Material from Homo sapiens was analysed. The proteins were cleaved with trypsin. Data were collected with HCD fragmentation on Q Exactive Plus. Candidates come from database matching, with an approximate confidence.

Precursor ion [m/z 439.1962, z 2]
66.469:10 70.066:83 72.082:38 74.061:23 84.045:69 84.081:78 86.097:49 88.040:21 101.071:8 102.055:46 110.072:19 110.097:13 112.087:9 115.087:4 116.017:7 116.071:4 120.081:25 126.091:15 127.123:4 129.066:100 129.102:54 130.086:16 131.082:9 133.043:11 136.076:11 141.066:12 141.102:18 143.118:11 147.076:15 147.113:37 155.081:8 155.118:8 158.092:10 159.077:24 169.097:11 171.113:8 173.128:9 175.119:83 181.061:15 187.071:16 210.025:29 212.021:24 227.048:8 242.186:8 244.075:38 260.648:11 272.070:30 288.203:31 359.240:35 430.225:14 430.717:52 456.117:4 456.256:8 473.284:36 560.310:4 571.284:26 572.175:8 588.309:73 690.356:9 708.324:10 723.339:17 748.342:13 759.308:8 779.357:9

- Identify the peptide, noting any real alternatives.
  1) EC[+57.0215]DNALR - 99%

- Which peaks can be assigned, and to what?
  - y1+, 175.119
- y2+, 288.203
- y3+, 359.240
- y4+, 473.284
- y5+, 588.309
- y6+, 748.342
- y1-NH3+, 158.092
- y4-NH3+, 456.256
- y5-NH3+, 571.284
- b2-H2O+, 272.070
- b5-H2O+, 572.175
- a1+, 102.055
- E-H2O immonium, 84.045
- L/I immonium, 86.097
- D immonium, 88.040
- R-NH3 immonium, 112.087
- C(cam) immonium, 133.043

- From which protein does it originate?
  Talin-1 (TLN1, Q9Y490), residues 1362 to 1368 (not unique: other genes encoding it, 1).

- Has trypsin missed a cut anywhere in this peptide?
  None present.

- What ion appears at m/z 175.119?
  m/z 175.119 corresponds to y1+, i.e. the last residue (R), charge 1+.

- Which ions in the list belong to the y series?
  y1, y2, y3, y4, y5 and y6.